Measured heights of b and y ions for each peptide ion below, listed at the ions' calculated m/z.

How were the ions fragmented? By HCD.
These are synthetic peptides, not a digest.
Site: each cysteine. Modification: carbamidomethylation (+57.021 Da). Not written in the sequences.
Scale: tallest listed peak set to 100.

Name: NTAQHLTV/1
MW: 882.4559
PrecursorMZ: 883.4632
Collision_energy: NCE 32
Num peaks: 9
216.098 29 b2
287.135 9 b3
415.194 22 b4
469.277 46 y4
552.253 100 b5
597.336 6 y5
665.337 96 b6
668.373 7 y6
766.384 30 b7

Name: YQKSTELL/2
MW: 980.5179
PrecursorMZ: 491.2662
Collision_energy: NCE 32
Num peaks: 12
132.102 100 y1
245.186 45 y2
292.129 51 b2
369.177 14 b6^2+
420.224 7 b3
425.719 5 b7^2+
507.256 10 b4
608.304 8 b5
690.403 53 y6
737.346 79 b6
818.462 11 y7
850.430 23 b7

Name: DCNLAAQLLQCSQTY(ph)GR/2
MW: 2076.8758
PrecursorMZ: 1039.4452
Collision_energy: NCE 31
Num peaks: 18
175.119 23 y1
232.140 19 y2
276.065 53 b2
390.108 73 b3
503.192 48 b4
574.229 38 b5
576.218 22 y4
645.266 22 b6
773.325 20 b7
791.308 39 y6
886.409 26 b8
951.339 53 y7
999.493 17 b9
1079.398 5 y8
1192.482 100 y9
1305.566 64 y10
1504.661 58 y12
1575.698 34 y13

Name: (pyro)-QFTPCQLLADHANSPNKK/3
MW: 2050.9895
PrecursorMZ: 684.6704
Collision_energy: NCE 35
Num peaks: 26
147.113 57 y1
259.108 28 b2
275.208 27 y2
360.155 63 b3
389.251 8 y3
448.241 45 y8^2+
486.303 57 y4
505.754 23 y9^2+
541.273 45 y10^2+
573.336 27 y5
597.815 50 y11^2+
654.357 47 y12^2+
687.378 45 y6
718.386 47 y13^2+
758.416 57 y7
798.402 100 y14^2+
846.928 100 y15^2+
858.381 5 b7
895.474 48 y8
897.452 7 y16^2+
953.449 7 b17^2+
1010.501 28 y9
1081.538 48 y10
1194.623 33 y11
1307.707 13 y12
1435.765 5 y13

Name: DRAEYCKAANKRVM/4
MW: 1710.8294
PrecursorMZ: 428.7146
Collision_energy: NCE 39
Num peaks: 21
150.058 27 y1
249.127 6 y2
272.135 33 b2
324.187 3 y5^2+
343.172 28 b3
359.705 4 y6^2+
395.224 14 y7^2+
405.228 31 y3
459.271 17 y8^2+
472.215 100 b4
497.724 7 b8^2+
533.243 3 b9^2+
533.323 23 y4
539.286 14 y9^2+
635.278 31 b5
647.366 20 y5
718.403 27 y6
789.440 42 y7
795.309 11 b6
917.535 4 y8
923.404 4 b7